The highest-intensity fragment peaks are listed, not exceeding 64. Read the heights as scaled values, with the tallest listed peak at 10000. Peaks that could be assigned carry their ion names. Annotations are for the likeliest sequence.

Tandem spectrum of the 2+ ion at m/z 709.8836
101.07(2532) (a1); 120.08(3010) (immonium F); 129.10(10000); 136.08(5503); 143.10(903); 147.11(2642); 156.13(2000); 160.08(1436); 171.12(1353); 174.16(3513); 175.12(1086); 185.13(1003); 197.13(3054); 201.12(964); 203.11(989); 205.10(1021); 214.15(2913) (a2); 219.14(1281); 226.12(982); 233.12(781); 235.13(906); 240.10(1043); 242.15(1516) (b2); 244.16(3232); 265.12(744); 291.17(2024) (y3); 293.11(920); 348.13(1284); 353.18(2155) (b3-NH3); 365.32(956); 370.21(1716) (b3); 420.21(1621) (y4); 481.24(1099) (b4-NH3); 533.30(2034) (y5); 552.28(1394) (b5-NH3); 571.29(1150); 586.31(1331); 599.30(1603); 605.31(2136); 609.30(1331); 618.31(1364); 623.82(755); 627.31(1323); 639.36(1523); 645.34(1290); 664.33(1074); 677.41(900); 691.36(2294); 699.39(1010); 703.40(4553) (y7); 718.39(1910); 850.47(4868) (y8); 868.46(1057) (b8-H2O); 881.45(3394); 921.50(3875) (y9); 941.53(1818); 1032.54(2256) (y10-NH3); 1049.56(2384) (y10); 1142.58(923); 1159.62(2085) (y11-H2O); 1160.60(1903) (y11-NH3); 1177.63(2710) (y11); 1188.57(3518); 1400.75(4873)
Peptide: QLQQAFGLLEGSK
Conf.: 99%
Modifications: none; Chemical formula: C63H103N17O20; Calculated mass: 1417.7565 Da; Backbone bonds with an ion: 8 of 12; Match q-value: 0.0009; Precursor neutral mass: 1417.753 Da; Order not fixed by the main ion series: Q1-L2, G7-L8, G11-K13

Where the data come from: The proteins had been digested by trypsin.